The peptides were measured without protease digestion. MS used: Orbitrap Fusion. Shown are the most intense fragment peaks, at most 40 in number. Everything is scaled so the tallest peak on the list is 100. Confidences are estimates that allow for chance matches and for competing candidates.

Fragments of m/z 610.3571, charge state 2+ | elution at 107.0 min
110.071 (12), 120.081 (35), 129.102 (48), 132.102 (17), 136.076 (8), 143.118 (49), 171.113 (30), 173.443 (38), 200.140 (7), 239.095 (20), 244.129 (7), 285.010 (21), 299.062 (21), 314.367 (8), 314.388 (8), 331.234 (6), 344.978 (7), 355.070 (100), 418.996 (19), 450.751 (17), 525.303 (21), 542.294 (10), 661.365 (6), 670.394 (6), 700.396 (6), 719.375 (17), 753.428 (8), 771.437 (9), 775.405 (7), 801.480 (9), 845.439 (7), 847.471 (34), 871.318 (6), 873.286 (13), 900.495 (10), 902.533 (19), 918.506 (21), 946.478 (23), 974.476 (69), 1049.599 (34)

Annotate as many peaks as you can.
120.081 (F immonium), 132.102 (y1), 143.118 (a2), 171.113 (b2), 331.234 (y3), 525.303 (y9^2), 661.365 (b6), 801.480 (y7), 902.533 (y8), 1049.599 (y9)

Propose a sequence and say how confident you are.
AVFTKNLDKAL
Posterior probability: 99%

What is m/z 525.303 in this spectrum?
m/z 525.303 = y9^2; the last 9 residues (FTKNLDKAL), charge 2+.

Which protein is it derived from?
Retinaldehyde dehydrogenase 3 (ALDH1A3, P47895), residues 442 to 452.

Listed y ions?
y1, y3, y7, y8 and y9.